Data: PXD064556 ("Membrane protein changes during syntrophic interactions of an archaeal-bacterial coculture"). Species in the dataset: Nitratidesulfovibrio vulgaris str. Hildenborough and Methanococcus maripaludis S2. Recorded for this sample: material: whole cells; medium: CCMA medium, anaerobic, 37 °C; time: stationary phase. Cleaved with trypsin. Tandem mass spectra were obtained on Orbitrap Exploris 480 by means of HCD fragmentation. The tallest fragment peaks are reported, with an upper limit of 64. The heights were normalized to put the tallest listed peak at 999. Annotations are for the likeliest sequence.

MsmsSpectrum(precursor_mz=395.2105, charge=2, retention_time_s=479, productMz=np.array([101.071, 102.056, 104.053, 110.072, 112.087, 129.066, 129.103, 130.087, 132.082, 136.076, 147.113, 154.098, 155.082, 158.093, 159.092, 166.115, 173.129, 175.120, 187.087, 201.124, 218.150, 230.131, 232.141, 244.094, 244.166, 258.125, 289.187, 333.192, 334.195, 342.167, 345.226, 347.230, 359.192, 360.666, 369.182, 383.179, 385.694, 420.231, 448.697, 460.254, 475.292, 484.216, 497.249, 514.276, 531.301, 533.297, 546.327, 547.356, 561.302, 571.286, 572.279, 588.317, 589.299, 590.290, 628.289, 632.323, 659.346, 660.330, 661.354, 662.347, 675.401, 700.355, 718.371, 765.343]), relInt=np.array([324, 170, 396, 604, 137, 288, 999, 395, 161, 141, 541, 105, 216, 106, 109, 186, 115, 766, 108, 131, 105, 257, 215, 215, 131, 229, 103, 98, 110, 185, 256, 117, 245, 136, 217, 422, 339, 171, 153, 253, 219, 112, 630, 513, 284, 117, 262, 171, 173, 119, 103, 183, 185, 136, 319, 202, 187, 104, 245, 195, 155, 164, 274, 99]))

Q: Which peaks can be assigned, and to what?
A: y1 +K 147.113; y3 +SL 347.230; y5 +GA 475.292; y6 +A 546.327; y7 +D 661.354; y8 +G 718.371; b2 +AG 129.066; b3 +D 244.094; y1-H2O 129.103; y1-NH3 130.087; y4-NH3²⁺ 201.124; a2 101.071

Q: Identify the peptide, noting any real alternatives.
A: AGDAGASLK
Confidence: 0.99